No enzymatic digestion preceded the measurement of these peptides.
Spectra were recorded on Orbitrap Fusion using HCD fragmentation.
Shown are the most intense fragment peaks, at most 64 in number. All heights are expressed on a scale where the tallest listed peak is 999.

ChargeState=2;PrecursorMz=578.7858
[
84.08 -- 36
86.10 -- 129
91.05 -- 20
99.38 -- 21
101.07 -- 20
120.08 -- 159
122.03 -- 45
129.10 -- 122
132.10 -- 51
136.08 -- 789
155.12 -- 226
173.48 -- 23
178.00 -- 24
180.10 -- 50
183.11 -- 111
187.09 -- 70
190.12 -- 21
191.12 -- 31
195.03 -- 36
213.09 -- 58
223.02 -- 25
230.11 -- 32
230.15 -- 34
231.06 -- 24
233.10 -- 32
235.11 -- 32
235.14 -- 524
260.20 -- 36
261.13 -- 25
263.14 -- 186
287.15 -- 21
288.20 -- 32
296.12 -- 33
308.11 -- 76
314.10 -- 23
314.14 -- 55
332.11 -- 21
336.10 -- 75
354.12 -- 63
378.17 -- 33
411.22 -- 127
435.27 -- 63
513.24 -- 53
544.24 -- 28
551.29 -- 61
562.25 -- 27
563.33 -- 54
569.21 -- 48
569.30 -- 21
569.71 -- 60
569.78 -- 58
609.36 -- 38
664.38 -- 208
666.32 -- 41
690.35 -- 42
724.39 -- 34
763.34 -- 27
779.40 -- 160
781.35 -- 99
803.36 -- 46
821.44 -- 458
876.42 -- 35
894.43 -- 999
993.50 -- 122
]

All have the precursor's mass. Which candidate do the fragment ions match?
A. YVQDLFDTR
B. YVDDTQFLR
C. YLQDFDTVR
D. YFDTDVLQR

B
Match counts for b and y ions: 3 for A, 9 for B, 1 for C and 1 for D.

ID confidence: 99%
Annotated peaks: 894.43 is y7+ | 136.08 is immonium Y | 235.14 is a2+ | 664.38 is y5+ | 263.14 is b2+ | 779.40 is y6+ | 120.08 is immonium F | 86.10 is immonium L/I | 993.50 is y8+ | 435.27 is y3+ | 569.78 is prec-H2O++ | 563.33 is y4+ | 876.42 is y7-H2O+ | 378.17 is b3+ | 230.11 is TQ internal | 288.20 is y2+ | 231.06 is DD internal | 314.10 is DDT-H2O internal | 332.11 is DDT internal | 101.07 is immonium Q